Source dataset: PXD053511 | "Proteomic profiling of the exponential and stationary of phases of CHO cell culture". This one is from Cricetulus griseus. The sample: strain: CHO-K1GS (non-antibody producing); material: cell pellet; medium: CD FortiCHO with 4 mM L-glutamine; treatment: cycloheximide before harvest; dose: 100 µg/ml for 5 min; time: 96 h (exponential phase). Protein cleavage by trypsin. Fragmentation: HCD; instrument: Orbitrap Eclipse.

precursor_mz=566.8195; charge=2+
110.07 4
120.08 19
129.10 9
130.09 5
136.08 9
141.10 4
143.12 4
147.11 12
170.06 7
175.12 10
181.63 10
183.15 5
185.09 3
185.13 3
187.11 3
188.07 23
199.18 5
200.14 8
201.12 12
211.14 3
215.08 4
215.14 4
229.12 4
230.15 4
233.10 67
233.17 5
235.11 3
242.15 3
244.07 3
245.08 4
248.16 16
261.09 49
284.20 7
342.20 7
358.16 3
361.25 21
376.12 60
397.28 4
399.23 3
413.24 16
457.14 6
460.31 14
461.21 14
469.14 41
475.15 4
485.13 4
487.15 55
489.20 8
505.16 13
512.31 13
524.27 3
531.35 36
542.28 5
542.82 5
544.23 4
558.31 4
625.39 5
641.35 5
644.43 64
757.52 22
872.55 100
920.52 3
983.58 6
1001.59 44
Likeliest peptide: MEDILAVLTK
Reliability: 99%
Other candidates: none
Modified residues: none
Chemical formula: C50H89N11O16S
Mass error: +3.1 ppm
Matched intensity: 67%
Bonds covered: 9 of 9
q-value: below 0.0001
Neutral mass: 1131.624 Da
Peak annotations: [(129.10, "y1-H2O"), (130.09, "y1-NH3"), (147.11, "y1"), (185.13, "LA internal"), (201.12, "DI-CO internal"), (215.14, "LT internal"), (229.12, "DI internal"), (230.15, "y2-H2O"), (233.10, "a2"), (245.08, "ED internal"), (248.16, "y2"), (261.09, "b2"), (284.20, "LAV internal"), (342.20, "DIL internal"), (358.16, "EDI internal"), (361.25, "y3"), (376.12, "b3"), (397.28, "ILAV internal"), (413.24, "DILA internal"), (460.31, "y4"), (461.21, "a4"), (489.20, "b4"), (531.35, "y5"), (558.31, "p-NH3++"), (644.43, "y6"), (757.52, "y7"), (872.55, "y8"), (983.58, "y9-H2O"), (1001.59, "y9")]